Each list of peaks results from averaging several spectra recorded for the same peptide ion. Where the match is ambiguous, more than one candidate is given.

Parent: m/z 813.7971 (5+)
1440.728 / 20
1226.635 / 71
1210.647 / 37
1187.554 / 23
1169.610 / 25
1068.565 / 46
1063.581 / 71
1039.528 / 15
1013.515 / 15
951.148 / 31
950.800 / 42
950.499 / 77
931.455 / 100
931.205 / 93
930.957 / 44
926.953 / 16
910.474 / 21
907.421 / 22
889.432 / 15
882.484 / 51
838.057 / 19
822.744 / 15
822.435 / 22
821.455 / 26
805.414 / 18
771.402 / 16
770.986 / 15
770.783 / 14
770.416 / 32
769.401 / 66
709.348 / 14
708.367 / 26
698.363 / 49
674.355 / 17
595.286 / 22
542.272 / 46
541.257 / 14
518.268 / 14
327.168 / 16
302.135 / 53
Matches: {"TDKPAFSFQGHPEASPGPHDAAPLFDHFIELIEQYR": "highly likely"}
PTMs: none
Calculated mass: 4063.9493 Da
Explained intensity: 25%
Cleavages seen: 9 of 35
What each peak is: 327.17 b_3-H2O; 595.29 y_4; 674.36 y_10++; 708.37 y_5; 805.41 y_12++; 821.46 y_6; 910.47 y_14++; 950.50 y_7; 1063.58 y_8; 1210.65 y_9

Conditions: Biological source: Escherichia coli. Fragmentation by HCD.